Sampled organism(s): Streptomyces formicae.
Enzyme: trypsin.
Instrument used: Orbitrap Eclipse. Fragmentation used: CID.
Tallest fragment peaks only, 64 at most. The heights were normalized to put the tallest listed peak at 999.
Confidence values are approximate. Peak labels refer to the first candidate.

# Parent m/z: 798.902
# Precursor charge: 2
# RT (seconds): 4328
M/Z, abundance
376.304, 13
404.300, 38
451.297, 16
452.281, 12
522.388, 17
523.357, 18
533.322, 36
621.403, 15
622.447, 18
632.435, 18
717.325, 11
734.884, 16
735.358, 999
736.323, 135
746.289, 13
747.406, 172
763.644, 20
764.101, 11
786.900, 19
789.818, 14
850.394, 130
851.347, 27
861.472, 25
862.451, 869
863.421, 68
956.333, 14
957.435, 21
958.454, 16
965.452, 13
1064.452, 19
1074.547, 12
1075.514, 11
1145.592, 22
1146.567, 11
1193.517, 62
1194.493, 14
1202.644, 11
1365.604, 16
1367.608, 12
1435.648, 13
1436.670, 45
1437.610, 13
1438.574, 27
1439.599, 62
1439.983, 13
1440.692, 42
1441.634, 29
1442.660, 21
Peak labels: y6+ 735.358; b5+ 862.451; b4+ 747.406; y7+ 850.394; y10+ 1193.517; b2+ 533.322; b7+ 1145.592; y9+ 1064.452; b8+ 1202.644
Sequence: [+304.2071]-VEVDDPWGYGR
Match probability: 99%
Other contenders: none
PTMs: a TMTpro tag on the N-terminus | Intensity explained: 71% | Backbone bonds with an ion: 6 of 10